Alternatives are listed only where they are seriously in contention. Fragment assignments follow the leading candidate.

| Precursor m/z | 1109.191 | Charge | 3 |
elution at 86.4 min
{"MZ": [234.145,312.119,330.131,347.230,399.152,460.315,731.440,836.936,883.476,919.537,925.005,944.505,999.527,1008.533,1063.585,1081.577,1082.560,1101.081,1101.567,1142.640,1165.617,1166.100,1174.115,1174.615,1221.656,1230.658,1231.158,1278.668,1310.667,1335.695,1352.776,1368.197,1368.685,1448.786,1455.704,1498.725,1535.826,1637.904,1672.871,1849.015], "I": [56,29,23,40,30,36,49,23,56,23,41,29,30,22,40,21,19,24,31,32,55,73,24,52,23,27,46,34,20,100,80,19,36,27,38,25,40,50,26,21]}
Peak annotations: y(2) +SK = 234.145; y(3) +I = 347.230; y(4) +L = 460.315; y(9) = 919.537; y(11) +GS = 1063.585; y(13) +GT = 1221.656; y(14) +G = 1278.668; y(15) +G = 1335.695; y(16) +L = 1448.786; y(17) +S = 1535.826; y(18) +H = 1672.871; y(18)(2+) = 836.936; y(22)(2+) = 1081.577; y(24)(2+) +QG = 1174.115; y(25)(2+) +L = 1230.658; y(26)(2+) +C[+57.0215] = 1310.667; y(27)(2+) +D = 1368.197; y(29)(2+) +SC[+71.0371] = 1498.725; b(3) +EAE = 330.131; y(21)-17(2+) = 999.527; y(23)-18(2+) = 1101.081; y(23)-17(2+) = 1101.567; b(3)-18 = 312.119; b(4)-18 = 399.152; y(24)(2+) iso1 = 1174.615; y(25)(2+) iso1 = 1231.158
Match: EAESC[+71.0371]DC[+57.0215]LQGFQLTHSLGGGTGSGMGTLLISK
Match probability: 0.35
Alternatives: EAESC[+71.0371]DC[+57.0215]LQGFQLTHSLGGGTGSGMGTLLLSK, probability 0.35; anything else, probability 0.30
The sequence fits with Ile and with Leu.
Neutral mass: 3324.551 Da

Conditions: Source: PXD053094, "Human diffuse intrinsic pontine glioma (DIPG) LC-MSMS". The analysed material came from Homo sapiens. Conditions of this sample: material: anti-Flag immunoprecipitate from whole-cell lysate; extract: Flag affinity pull-down, SDS-PAGE gel bands. The protease used was trypsin. These are HCD spectra acquired on Q Exactive HF.